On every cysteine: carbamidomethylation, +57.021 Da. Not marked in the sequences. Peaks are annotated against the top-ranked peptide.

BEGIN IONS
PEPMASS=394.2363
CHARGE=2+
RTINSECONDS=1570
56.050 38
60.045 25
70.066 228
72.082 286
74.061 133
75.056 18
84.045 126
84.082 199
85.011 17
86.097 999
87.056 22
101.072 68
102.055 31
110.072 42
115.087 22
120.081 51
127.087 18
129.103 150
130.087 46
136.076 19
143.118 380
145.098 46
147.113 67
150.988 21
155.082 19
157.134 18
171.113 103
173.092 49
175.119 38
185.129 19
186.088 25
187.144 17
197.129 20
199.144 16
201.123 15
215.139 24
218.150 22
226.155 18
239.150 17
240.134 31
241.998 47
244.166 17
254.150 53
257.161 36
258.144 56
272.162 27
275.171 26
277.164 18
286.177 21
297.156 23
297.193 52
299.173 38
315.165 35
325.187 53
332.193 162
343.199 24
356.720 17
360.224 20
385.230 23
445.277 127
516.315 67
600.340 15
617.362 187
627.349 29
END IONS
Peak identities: 147.11: y1, 275.17: y2, 332.19: y3, 445.28: y4, 516.32: y5, 617.36: y6, 171.11: b2, 272.16: b3, 343.20: b4, 129.10: y1-18, 130.09: y1-17, 257.16: y2-18, 258.14: y2-17, 315.17: y3-17, 600.34: y6-17, 356.72: y7-18(2+), 254.15: b3-18, 325.19: b4-18, 143.12: a2, 244.17: a3, 385.23: precursor-18(2+), 145.10: internal TA-28, 155.08: internal TA-18, 157.13: internal AL-28, 173.09: internal TA, 185.13: internal AL, 186.09: internal GQ, 187.14: internal LT-28, 197.13: internal LT-18, 215.14: internal LT, 286.18: internal LTA, 299.17: internal LGQ, 74.06: immonium T, 84.05: immonium Q-17, 84.08: immonium K-17, 86.10: immonium L/I, 101.07: immonium Q
Proposed peptides:
  GLTALGQK 0.99
PTMs: none
Formula: C34H62N10O11
Precursor mass error: -2.4 ppm
Intensity explained: 75%
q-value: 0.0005
Observed mass: 786.458 Da
Residues the ladder does not order: G1-L2

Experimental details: The digest was prepared with trypsin. Recorded with HCD fragmentation (instrument: Q Exactive HF).